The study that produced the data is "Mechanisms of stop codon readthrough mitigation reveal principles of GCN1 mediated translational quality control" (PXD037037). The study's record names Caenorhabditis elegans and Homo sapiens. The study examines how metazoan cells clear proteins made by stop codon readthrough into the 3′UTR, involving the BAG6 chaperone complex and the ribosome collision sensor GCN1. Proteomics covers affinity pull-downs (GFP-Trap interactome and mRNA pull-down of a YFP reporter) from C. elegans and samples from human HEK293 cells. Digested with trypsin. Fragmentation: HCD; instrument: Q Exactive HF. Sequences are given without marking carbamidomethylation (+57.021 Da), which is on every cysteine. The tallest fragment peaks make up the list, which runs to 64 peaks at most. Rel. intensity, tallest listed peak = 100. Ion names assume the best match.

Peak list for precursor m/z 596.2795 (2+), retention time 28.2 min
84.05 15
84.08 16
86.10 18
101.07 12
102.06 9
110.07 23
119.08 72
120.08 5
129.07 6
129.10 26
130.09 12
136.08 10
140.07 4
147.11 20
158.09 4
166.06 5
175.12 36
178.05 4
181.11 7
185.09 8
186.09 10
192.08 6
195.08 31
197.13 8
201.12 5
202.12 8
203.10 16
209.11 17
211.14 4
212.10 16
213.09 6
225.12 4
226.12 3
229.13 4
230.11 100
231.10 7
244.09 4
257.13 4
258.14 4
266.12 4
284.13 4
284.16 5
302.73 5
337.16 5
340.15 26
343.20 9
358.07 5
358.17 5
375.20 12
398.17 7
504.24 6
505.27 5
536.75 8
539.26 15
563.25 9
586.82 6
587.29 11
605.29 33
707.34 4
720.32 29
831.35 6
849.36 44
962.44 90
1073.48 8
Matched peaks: [(230.11, "b_2"), (962.44, "y_8"), (849.36, "y_7"), (175.12, "y_1"), (605.29, "y_5"), (720.32, "y_6"), (86.10, "imm(L/I)"), (212.10, "b_2-H2O"), (203.10, "int(TE-CO)"), (84.05, "imm(E-H2O)"), (101.07, "imm(Q)"), (375.20, "y_3"), (102.06, "imm(E)"), (343.20, "b_3"), (202.12, "a_2"), (536.75, "y_9-H2O(2+)"), (1073.48, "y_9-NH3"), (231.10, "int(TE)"), (213.09, "b_2-NH3"), (831.35, "y_7-H2O"), (504.24, "y_4"), (358.17, "y_3-NH3"), (158.09, "y_1-NH3")]
Peptide candidates:
* TQLEDTEAER, probability 99%
Modifications: none
Formula: C47H78N14O22
Precursor error: +2.5 ppm
Matched intensity: 54%
Backbone bonds with an ion: 7 of 9
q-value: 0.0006
Source protein: Non-muscle myosin heavy chain II (nmy-2, Q22869)
Residues: 1891-1900
Species: Caenorhabditis elegans